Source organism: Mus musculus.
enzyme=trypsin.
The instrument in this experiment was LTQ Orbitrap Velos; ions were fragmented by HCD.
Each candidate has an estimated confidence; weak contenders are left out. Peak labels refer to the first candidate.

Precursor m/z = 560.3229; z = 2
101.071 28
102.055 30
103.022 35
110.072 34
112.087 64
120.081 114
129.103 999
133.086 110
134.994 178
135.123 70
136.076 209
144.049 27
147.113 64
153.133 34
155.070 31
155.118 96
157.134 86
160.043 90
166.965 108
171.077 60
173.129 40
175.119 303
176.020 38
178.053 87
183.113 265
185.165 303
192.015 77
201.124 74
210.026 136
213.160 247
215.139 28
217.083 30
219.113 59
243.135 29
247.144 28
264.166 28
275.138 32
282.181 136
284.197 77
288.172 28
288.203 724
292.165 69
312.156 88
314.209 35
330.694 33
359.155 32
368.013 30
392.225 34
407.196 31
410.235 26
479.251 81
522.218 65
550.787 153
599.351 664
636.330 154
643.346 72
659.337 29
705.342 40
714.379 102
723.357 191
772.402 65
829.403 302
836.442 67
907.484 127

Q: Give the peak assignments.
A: Imm-Q 101.071; Imm-E 102.055; y1-H2O 135.123; y1 153.133; a2 185.165; b2 213.160; y2-NH3 264.166; b3 284.197; y3-H2O 392.225; y3 410.235; y5 636.330; y6 723.357; y7 836.442; y8 907.484

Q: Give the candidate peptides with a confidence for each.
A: VLAISPEEQK[Label:13C(6)]
Reliability: confident

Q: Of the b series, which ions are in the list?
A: b2 and b3.

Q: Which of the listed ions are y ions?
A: y1, y3, y5, y6, y7 and y8.